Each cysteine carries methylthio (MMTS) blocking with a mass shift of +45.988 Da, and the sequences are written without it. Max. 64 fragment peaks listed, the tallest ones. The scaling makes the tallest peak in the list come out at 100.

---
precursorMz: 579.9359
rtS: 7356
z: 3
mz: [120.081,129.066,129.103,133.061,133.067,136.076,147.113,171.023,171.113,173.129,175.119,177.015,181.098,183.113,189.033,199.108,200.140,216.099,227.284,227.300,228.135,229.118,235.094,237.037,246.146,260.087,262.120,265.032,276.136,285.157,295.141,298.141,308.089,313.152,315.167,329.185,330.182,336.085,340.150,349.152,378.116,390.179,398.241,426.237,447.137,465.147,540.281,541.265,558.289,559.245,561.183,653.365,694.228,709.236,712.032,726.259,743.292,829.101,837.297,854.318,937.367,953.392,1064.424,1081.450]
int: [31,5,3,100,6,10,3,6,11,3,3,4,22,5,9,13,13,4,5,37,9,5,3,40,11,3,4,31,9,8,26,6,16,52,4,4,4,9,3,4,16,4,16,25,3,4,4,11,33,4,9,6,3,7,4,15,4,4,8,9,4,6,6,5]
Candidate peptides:
1) DCLSNFQVAGVPTNIN - 99%
PTMs: only the fixed ones; Formula: C73H116N20O25S2; Theoretical neutral mass: 1736.7862 Da; Mass error: -0.2 ppm; Matched intensity: 73%; Bonds covered: 10 of 15; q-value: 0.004; Observed mass: 1736.786 Da
Fragment assignments:
- F immonium, 120.081
- internal-AG, 129.066
- y1, 133.061
- internal-VA, 171.113
- internal-PT-H2O, 181.098
- internal-PT, 199.108
- internal-TN, 216.099
- y2-H2O, 228.135
- y2-NH3, 229.118
- a2, 237.037
- y2, 246.146
- internal-NF, 262.120
- b2, 265.032
- internal-FQ, 276.136
- internal-PTN-H2O, 295.141
- internal-PTN, 313.152
- internal-LSN, 315.167
- internal-TNI, 329.185
- internal-SNF, 349.152
- b3, 378.116
- internal-NFQ, 390.179
- internal-PTNI, 426.237
- b4-H2O, 447.137
- b4, 465.147
- y5-H2O, 540.281
- y5-NH3, 541.265
- y5, 558.289
- b5-H2O, 561.183
- b6-NH3, 709.236
- b6, 726.259
- b7-NH3, 837.297
- b7, 854.318
- b8, 953.392
- b10-NH3, 1064.424
- b10, 1081.450

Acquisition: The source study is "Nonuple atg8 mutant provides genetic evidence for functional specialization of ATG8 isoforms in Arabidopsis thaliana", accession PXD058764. Biological source: Arabidopsis thaliana. Recorded for this sample: strain: Col-0; material: seedlings, 7-day-old; extract: streptavidin pull-down of biotinylated proteins, on-bead trypsin digest. Proteins were subjected to digestion with trypsin. Fragmentation: HCD; instrument: Orbitrap Exploris 480.